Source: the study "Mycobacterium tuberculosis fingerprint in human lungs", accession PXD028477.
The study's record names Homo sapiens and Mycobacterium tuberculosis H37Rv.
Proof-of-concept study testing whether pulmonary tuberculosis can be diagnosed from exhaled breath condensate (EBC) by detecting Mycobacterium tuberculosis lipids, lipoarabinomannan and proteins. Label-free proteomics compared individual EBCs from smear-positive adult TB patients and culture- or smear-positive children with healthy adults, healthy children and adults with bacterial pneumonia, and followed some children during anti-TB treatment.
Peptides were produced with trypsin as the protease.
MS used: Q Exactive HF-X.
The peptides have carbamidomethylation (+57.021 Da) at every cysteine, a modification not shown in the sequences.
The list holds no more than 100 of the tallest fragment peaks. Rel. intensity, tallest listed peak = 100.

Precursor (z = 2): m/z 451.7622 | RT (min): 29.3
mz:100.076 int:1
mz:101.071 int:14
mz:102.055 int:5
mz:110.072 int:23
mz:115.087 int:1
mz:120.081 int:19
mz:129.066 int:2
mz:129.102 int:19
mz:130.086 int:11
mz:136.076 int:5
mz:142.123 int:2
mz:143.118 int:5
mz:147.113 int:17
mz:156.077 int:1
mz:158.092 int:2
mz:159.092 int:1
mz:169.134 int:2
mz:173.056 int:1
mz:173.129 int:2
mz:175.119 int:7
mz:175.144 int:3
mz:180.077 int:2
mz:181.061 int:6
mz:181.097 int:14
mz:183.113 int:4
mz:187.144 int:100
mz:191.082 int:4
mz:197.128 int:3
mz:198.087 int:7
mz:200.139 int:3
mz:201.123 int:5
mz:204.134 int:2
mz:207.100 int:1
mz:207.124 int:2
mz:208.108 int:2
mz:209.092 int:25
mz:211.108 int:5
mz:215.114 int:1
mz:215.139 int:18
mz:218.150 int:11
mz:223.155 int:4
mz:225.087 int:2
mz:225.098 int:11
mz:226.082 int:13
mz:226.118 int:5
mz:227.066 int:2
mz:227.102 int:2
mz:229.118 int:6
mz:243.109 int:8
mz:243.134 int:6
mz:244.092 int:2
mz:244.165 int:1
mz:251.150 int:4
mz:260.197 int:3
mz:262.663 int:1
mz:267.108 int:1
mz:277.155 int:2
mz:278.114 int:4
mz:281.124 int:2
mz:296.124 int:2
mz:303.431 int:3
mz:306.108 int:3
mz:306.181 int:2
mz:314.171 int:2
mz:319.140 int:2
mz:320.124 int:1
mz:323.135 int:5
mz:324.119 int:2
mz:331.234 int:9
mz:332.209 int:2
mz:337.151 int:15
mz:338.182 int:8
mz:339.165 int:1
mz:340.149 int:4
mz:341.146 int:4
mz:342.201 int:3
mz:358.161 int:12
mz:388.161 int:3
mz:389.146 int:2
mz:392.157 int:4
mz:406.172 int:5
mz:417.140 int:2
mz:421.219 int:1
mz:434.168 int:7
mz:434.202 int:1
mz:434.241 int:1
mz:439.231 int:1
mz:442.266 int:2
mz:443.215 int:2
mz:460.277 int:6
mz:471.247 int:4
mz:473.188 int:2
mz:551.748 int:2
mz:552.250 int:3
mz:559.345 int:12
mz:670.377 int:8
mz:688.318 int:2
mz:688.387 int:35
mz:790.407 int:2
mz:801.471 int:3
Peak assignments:
- Imm-E, 102.06
- y1-18, 129.10
- y1-17, 130.09
- y1, 147.11
- a2, 187.14
- b2-18, 197.13
- y2-18, 200.14
- y2-17, 201.12
- b2, 215.14
- y2, 218.15
- int EIA, 314.17
- y3, 331.23
- int EVE-18, 340.15
- int LEV, 342.20
- int EVE, 358.16
- y4-18, 442.27
- y4, 460.28
- int LEVE, 471.25
- y5, 559.35
- y6-18, 670.38
- y6, 688.39
- y7, 801.47
Peptide matches:
- TLEVEIAK (confidence 50%)
- TLEVELAK (confidence 50%)
Mass alone cannot separate the I and L versions.
Neutral mass: 901.510 Da